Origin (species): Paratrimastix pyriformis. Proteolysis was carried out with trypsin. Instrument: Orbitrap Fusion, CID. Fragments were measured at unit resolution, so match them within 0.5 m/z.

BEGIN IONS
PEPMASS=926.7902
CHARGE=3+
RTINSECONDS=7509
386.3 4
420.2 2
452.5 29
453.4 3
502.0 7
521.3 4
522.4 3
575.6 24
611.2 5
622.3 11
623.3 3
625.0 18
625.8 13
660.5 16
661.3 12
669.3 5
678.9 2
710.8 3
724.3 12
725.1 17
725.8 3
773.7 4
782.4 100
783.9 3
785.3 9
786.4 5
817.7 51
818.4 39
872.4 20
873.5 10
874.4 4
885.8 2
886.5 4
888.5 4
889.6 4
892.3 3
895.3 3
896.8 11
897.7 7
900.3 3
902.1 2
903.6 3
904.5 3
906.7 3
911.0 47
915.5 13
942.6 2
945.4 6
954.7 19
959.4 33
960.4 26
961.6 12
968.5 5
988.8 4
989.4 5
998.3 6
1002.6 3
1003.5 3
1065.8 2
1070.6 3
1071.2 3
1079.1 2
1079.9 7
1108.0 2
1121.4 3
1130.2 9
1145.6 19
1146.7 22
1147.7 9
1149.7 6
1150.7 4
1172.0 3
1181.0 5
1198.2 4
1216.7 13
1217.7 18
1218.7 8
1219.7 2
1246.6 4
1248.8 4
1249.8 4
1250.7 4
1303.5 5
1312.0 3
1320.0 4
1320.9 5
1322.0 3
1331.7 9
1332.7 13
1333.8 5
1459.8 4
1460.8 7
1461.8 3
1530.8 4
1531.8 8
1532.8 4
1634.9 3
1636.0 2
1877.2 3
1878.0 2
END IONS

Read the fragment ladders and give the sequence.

The precursor ion at m/z 926.7902 carries charge 3+, so its neutral mass is 2777.349 Da.

y ions: C-terminus first, starting mass water plus a proton (19.018):
y? 420.2: +401.2 = unidentified residues
y? 521.3: +101.1 = T
y? 622.3: +101.0 = T
y? 785.3: +163.0 = Y
y? 872.4: +87.1 = S
y? 959.4: +87.0 = S
y? 1145.6: +186.2 = W
y? 1216.7: +71.1 = A
y? 1331.7: +115.0 = D
y? 1459.8: +128.1 = Q
y? 1530.8: +71.0 = A
Step from the last y ion to MH+: 1247.6 = unidentified residues

b series | from N-terminus | start H+ (1.007):
b1 386.3: +385.3 = R with the terminal +229.16
b? 903.6: +517.3 = perhaps C(+57.02) + K(+229.16) (order unknown)
b? 1002.6: +99.0 = V
b? 1149.7: +147.1 = F
b? 1248.8: +99.1 = V
b? 1320.0: +71.2 = A

These singly charged ions give only part of the sequence: [TMT6plex]-R<517.3>VFVAQDAWSSYTT<401.2>.

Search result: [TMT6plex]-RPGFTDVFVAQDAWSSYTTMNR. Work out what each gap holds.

517.3 = PGFTD (calculated 517.217)
401.2 = MNR (calculated 401.185)
The whole peptide comes to 2777.343 Da, against 2777.349 measured.

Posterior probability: 99%
Peak identities: 386.3 b1, 420.2 y3, 452.5 b6^2, 521.3 y4, 575.6 b8^2, 622.3 y5, 623.3 y5 M+1, 625.0 b9^2, 660.5 b10^2, 724.3 b11^2, 782.4 b12^2, 785.3 y6, 786.4 y6 M+1, 817.7 b13^2, 872.4 y7, 873.5 y7 M+1, 886.5 b6-NH3, 903.6 b6, 959.4 y8, 1002.6 b7, 1079.1 b17^2, 1145.6 y9, 1149.7 b8, 1150.7 b8 M+1, 1216.7 y10, 1248.8 b9, 1249.8 b9 M+1, 1320.0 b10, 1331.7 y11, 1459.8 y12, 1530.8 y13